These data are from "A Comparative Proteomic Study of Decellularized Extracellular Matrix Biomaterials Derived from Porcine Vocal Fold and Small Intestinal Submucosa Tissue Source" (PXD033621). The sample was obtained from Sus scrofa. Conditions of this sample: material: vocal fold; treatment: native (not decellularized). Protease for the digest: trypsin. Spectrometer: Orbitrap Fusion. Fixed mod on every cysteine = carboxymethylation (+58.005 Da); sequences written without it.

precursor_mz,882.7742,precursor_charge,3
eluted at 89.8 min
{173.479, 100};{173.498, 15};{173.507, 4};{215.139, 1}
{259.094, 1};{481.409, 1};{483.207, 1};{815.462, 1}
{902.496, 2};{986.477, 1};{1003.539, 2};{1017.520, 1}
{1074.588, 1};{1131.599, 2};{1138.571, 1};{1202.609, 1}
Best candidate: ELEEISERLEEASGATSAQIELNK (0.90)
Modified residues: none; Formula: C110H184N30O45; Error: -0.9 ppm; Stretches of unproven order: E1-L2, E3-R8, L9-S13, A18-K24
Peak annotations:
* 815.462 = y7
* 902.496 = y8
* 1003.539 = y9
* 1074.588 = y10
* 1131.599 = y11
* 1202.609 = y22^2+
* 986.477 = b8
* 483.207 = b4-H2O
* 215.139 = a2